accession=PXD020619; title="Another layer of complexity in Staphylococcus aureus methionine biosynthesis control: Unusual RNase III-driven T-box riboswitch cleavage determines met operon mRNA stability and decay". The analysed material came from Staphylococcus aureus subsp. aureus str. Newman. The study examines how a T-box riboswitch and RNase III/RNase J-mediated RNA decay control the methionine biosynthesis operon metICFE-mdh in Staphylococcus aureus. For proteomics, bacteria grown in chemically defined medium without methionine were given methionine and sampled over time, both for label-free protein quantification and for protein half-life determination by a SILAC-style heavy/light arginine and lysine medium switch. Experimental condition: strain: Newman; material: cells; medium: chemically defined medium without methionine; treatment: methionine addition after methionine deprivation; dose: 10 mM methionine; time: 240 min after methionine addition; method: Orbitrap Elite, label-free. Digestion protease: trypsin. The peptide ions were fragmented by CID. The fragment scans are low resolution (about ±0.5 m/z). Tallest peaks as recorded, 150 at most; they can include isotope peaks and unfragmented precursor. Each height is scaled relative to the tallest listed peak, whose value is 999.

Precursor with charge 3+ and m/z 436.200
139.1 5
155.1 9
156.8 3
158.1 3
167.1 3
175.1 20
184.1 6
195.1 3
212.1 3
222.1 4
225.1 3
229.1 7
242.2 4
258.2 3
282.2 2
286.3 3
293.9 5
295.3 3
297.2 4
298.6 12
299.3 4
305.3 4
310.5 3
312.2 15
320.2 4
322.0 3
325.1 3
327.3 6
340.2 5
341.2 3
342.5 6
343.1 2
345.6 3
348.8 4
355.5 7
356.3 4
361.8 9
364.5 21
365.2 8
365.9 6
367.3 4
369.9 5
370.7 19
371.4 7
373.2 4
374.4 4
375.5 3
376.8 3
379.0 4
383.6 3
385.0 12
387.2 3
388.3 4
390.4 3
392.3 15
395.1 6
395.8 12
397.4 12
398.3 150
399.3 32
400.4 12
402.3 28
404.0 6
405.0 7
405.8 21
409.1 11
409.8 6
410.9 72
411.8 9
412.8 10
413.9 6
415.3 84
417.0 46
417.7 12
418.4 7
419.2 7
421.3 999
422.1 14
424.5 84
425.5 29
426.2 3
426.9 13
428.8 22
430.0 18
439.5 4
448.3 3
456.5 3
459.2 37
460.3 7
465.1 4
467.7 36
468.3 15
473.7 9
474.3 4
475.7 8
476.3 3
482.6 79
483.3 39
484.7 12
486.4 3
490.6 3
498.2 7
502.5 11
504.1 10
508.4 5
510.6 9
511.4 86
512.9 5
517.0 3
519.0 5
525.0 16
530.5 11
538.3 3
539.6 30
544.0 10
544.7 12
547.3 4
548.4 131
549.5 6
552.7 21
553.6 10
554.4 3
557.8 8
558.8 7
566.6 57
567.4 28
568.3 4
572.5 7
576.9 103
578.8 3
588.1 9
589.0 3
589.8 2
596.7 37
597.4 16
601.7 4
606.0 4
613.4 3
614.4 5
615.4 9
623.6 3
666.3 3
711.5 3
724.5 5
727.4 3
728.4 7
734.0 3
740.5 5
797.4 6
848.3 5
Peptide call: GPMSH[Carbamidomethyl]GSHFHR
Probability: 30%
Other possibilities: [Carbamidomethyl]-GPMSHGSHFHR - 30%; GPMSHGSH[Carbamidomethyl]FHR - 5%
Positional isomers that this scan does not fully resolve.
Annotated peaks under the best match: y9²⁺ = 576.9, y8²⁺ = 511.4, b8²⁺ = 424.5, y7²⁺ = 467.7